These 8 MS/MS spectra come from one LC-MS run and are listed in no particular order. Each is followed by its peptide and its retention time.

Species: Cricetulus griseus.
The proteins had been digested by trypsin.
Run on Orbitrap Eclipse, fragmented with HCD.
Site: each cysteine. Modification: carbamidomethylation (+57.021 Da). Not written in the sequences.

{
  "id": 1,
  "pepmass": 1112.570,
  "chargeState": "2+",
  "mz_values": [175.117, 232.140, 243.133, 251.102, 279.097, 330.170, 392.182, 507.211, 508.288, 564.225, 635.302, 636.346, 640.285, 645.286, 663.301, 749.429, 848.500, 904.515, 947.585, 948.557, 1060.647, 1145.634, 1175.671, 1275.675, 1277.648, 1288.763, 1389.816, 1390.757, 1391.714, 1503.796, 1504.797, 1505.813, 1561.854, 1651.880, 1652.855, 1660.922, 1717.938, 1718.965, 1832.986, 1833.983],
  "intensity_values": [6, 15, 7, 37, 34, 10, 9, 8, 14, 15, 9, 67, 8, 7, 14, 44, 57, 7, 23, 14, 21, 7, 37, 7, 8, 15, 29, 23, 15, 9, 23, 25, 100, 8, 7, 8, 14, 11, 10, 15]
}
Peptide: DYLDGVGDTLDLVVIGAYLGR, 0.99
Peak identities:
175.117 y1
232.140 y2
251.102 a2
279.097 b2
392.182 b3
507.211 b4
508.288 y4
564.225 b5
635.302 a6
636.346 y6
645.286 b6-18
663.301 b6
749.429 y7
848.500 y8
1060.647 y10
1175.671 y11
1288.763 y12
1389.816 y13
1561.854 y15
1660.922 y16
1717.938 y17
1832.986 y18
1833.983 y18 iso1
Recorded at 143.8 min

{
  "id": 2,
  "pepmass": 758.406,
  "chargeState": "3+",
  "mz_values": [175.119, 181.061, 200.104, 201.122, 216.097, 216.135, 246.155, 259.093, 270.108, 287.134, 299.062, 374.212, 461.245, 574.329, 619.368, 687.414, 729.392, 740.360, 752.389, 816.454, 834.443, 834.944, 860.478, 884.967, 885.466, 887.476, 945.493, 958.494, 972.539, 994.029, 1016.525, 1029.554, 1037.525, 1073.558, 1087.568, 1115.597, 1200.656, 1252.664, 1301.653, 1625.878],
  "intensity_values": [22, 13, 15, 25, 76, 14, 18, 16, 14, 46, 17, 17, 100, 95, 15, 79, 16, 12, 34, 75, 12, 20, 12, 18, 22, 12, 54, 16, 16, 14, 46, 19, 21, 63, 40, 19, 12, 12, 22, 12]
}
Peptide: SQAFSKPILDLGAEELISQAR, 0.99
Peak identities:
175.119 y1
200.104 int. QA
201.122 int. IS
216.097 b2
216.135 int. SK
246.155 y2
259.093 int. EE
270.108 b3-17
287.134 b3
374.212 y3
461.245 y4
574.329 y5
687.414 y6
729.392 b14^2
816.454 y7
945.493 y8
972.539 b9
994.029 y18^2
1016.525 y9
1029.554 y19^2
1073.558 y10
1087.568 b10
1200.656 b11
1301.653 y12
Recorded at 103.5 min

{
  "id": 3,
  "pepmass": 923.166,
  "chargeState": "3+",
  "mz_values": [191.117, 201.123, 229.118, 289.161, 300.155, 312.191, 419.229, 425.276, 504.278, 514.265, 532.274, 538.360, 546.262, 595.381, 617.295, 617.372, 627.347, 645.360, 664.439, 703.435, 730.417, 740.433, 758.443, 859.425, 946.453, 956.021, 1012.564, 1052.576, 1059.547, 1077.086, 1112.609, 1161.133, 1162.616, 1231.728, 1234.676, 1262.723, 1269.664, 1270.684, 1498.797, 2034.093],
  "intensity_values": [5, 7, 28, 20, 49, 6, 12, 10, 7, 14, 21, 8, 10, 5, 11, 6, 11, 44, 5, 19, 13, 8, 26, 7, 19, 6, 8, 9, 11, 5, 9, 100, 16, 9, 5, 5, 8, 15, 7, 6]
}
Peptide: LDAFPAELFRPGALPLLSELAAADNR, 0.99
Peak identities:
201.123 a2
229.118 b2
289.161 y2
300.155 b3
546.262 y5
617.295 y6
859.425 y8
946.453 y9
956.021 y18^2
1012.564 y19^2
1059.547 y10
1077.086 y20^2
1112.609 y21^2
1161.133 y22^2
1234.676 y23^2
1269.664 y12
1498.797 b14
Recorded at 136.2 min

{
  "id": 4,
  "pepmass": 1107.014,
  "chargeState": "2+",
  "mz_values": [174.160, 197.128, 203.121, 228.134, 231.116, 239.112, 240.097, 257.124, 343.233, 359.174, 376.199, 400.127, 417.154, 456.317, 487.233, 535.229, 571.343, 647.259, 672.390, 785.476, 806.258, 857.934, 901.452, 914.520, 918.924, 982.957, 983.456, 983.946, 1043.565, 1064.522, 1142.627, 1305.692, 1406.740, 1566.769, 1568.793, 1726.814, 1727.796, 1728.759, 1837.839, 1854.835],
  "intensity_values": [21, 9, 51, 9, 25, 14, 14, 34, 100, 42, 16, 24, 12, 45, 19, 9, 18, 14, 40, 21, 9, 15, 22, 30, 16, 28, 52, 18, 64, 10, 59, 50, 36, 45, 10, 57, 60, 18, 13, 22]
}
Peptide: MVQQCCTYVEEITDLPVK, 0.99
Peak identities:
197.128 int. PV
203.121 a2
228.134 int. VQ
231.116 b2
257.124 int. QQ
343.233 y3
359.174 b3
417.154 int. QQC
456.317 y4
487.233 b4
571.343 y5
647.259 b5
672.390 y6
785.476 y7
914.520 y8
918.924 y15-18^2
982.957 y16-18^2
983.456 y16-17^2
1043.565 y9
1142.627 y10
1305.692 y11
1406.740 y12
1566.769 y13
1726.814 y14
1837.839 y15-17
Recorded at 98.6 min

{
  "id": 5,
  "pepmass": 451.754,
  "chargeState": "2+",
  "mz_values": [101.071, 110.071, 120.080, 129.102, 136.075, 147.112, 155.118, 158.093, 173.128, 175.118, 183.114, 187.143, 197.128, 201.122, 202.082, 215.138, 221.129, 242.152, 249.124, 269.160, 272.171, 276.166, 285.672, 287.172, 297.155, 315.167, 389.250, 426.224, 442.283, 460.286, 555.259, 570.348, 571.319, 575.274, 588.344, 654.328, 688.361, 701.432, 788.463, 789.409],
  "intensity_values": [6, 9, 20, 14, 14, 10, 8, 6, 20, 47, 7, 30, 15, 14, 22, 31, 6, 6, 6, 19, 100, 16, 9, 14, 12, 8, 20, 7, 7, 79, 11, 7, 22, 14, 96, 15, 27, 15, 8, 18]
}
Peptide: GGSLQALTR, 0.99
Peak identities:
101.071 imm. Q
158.093 y1-17
173.128 int. SL-28
175.118 y1
183.114 int. SL-18
187.143 int. LT-28
197.128 int. LT-18
201.122 int. SL
202.082 b3
215.138 int. LT
242.152 int. LQ
276.166 y2
285.672 y5-18^2
287.172 a4
297.155 b4-18
315.167 b4
389.250 y3
442.283 y4-18
460.286 y4
571.319 y5-17
588.344 y5
701.432 y6
788.463 y7
Recorded at 42.5 min

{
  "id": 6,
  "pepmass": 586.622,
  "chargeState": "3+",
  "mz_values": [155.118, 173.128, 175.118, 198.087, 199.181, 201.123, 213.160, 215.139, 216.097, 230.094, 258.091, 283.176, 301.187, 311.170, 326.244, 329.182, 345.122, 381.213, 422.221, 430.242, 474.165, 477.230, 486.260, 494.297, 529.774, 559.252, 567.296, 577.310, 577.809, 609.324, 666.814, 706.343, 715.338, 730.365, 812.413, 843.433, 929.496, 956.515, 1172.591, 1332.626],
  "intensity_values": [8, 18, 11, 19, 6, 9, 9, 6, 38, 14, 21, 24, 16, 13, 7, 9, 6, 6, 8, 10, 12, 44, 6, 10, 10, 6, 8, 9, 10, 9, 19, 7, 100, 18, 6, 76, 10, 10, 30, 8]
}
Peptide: AGSLPCSELPHDLSFK, 0.99
Peak identities:
173.128 int. SL-28
198.087 b3-18
201.123 int. SL
216.097 b3
230.094 int. PC-28
258.091 int. PC
301.187 a4
311.170 b4-18
329.182 b4
345.122 int. PCS
381.213 y3
422.221 y7^2
474.165 int. PCSE
494.297 y4
609.324 y5
666.814 y11^2
706.343 y12-18^2
715.338 y12^2
843.433 y7
956.515 y8
1172.591 y10
1332.626 y11
Recorded at 79.3 min

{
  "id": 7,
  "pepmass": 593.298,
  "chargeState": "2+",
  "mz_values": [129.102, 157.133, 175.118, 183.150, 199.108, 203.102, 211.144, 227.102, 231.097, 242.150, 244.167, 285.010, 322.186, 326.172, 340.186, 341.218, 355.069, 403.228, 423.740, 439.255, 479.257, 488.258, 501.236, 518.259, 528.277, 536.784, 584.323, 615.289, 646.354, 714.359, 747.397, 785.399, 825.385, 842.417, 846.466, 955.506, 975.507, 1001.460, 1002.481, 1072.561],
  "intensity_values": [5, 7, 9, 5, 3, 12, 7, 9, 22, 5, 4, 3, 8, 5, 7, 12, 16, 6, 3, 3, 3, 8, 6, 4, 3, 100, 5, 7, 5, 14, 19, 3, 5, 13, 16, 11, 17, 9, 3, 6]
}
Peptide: TEIQVNCPPK, 0.99
Peak identities:
129.102 y1-18
203.102 a2
231.097 b2
244.167 y2
326.172 b3-18
341.218 y3
615.289 y5
714.359 y6
825.385 y7-17
842.417 y7
955.506 y8
Likely co-fragmented peptide: LPEVTKDVER/2 at m/z 593.33, with y1 175.118, b2 211.144, b3 340.186, y3 403.228, b4 439.255, y4 518.259, y5 646.354, y6 747.397, y7 846.466, y8 975.507, y9 1072.561
Recorded at 41.0 min

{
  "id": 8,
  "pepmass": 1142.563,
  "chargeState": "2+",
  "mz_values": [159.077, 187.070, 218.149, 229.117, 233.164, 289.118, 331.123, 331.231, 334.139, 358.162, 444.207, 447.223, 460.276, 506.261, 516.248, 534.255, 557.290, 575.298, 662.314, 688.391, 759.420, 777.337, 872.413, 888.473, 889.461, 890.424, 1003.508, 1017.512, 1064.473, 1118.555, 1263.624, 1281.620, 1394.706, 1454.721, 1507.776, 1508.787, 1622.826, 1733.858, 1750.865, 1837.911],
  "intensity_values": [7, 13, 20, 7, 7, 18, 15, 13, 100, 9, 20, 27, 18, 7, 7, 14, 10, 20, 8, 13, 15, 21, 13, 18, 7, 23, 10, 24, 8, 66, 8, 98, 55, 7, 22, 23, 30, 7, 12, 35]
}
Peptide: DAFLSQDLLYTEEALDEIAK, 0.99
Peak identities:
159.077 a2
187.070 b2
218.149 y2
229.117 int. DL
331.123 int. SQD
331.231 y3
334.139 b3
358.162 int. LDE
444.207 int. LSQD
447.223 b4
460.276 y4
506.261 a5
516.248 b5-18
534.255 b5
557.290 y5-18
575.298 y5
662.314 b6
688.391 y6
759.420 y7
777.337 b7
872.413 b8-18
888.473 y8
890.424 b8
1003.508 b9
1017.512 y9
1118.555 y10
1263.624 y11-18
1281.620 y11
1394.706 y12
1507.776 y13
1508.787 y13 iso1
1622.826 y14
1733.858 y15-17
1750.865 y15
1837.911 y16
Recorded at 139.2 min